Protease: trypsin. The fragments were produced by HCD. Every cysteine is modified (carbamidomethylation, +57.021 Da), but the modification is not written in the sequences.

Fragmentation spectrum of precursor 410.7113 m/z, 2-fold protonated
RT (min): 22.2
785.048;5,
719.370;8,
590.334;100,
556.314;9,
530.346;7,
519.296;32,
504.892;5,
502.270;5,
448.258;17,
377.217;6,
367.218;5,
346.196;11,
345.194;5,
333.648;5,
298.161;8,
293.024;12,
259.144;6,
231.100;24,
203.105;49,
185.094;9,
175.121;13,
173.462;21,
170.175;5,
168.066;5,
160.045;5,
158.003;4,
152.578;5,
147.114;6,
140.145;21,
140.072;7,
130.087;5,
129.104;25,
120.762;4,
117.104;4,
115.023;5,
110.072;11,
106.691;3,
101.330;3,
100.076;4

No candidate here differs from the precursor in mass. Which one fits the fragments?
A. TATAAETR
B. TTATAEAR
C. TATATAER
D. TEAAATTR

Option D. Matched b and y ion counts: 2 for A, 3 for B, 2 for C and 7 for D.

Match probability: 99%
Ion assignments:
175.121,y1+
203.105,a2+
231.100,b2+
259.144,y2-NH3+
377.217,y3+
448.258,y4+
502.270,y5-NH3+
519.296,y5+
590.334,y6+
719.370,y7+